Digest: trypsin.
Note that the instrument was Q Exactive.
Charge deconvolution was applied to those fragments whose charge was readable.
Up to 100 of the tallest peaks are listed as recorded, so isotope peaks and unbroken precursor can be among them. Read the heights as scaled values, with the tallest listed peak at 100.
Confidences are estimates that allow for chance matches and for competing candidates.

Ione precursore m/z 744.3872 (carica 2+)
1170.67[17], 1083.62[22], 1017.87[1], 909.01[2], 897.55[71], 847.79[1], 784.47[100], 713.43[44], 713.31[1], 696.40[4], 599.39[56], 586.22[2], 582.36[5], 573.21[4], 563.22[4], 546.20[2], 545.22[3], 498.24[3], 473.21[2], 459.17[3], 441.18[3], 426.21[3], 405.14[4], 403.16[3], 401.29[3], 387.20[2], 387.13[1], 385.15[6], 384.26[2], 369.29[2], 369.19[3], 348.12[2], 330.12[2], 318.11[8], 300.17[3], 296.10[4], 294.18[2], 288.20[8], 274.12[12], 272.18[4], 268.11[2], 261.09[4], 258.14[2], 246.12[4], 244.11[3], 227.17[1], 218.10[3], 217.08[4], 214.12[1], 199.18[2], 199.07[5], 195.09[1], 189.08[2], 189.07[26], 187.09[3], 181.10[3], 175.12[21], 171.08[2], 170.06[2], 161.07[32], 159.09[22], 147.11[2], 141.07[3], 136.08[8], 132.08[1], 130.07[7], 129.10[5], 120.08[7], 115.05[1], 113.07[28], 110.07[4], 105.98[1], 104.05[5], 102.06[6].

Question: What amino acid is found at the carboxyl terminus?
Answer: Arginine, written R.

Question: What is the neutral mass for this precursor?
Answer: 1486.760 Da = 2 × (m/z − 1.00728).

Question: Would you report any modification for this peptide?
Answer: No reportable modification.

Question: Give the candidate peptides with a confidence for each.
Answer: GMESWLANPTLLR
Assignment confidence: 99%
Other possibilities: none close

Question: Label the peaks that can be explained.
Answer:
ion	m/z
y7	784.47
y8	897.55
y5	599.39
y6	713.43
a2	161.07
b2	189.07
y9	1083.62
imm(W)	159.09
y1	175.12
y10	1170.67
internal SW	274.12
y2	288.20
b3	318.11
imm(E)	102.06
internal ESW-H2O	385.15
y5-NH3	582.36
imm(M)	104.05
internal ES-H2O	199.07
internal SW-CO	246.12
y6-NH3	696.40
internal ES	217.08
b5-H2O	573.21
internal ME	261.09
b4	405.14
internal WL-CO	272.18
internal SWL-H2O	369.19
internal WL	300.17
y3	401.29
internal ESW	403.16
internal MES	348.12
internal ES-CO	189.08
y3-NH3	384.26
internal LL-CO	199.18
internal SWL	387.20
internal LL	227.17
b4-H2O	387.13